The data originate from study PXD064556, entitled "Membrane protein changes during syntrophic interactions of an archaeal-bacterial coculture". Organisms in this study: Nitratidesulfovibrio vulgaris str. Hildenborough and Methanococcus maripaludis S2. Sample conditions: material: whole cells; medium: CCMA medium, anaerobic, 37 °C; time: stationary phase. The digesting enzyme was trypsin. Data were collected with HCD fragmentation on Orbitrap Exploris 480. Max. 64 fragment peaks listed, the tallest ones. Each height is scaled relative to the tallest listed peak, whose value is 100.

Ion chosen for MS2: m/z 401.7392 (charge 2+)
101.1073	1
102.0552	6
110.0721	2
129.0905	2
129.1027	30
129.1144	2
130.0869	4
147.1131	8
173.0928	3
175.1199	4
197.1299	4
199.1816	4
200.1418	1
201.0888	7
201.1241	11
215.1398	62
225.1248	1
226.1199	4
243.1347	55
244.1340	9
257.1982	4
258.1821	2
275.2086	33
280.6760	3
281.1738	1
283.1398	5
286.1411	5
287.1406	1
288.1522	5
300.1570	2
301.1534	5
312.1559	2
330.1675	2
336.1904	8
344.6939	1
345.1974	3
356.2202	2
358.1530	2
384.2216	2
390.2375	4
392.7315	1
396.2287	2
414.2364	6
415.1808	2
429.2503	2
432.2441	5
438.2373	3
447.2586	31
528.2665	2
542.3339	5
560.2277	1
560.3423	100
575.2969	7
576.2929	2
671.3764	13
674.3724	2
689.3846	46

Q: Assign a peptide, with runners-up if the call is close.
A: LEIGDKK (confidence 0.98)

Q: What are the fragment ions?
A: 560.34 = y5; 215.14 = a2; 243.13 = b2; 689.38 = y6; 275.21 = y2; 447.26 = y4; 129.10 = y1-H2O; 671.38 = y6-H2O; 147.11 = y1; 336.19 = y6-H2O 2+; 102.06 = E immonium; 414.24 = int IGDK; 301.15 = int GDK; 542.33 = y5-H2O; 286.14 = int IGD; 390.24 = y3; 130.09 = y1-NH3; 257.20 = y2-H2O; 280.68 = y5 2+; 345.20 = y6 2+; 528.27 = b5; 300.16 = int EIG; 356.22 = b3; 429.25 = y4-H2O; 415.18 = int EIGD; 258.18 = y2-NH3; 101.11 = K immonium; 225.12 = b2-H2O; 392.73 = prec-H2O 2+

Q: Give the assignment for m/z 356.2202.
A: m/z 356.2202 is due to b3, that is, the first 3 residues (LEI), charge 1+.

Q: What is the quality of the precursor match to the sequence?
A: m/z calculated: 401.7371. Resulting error: +5.3 ppm.

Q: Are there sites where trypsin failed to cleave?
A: 1 in total, after K6.

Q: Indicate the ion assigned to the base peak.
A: m/z 560.3423, ion y5, the last 5 residues (IGDKK), charge 1+.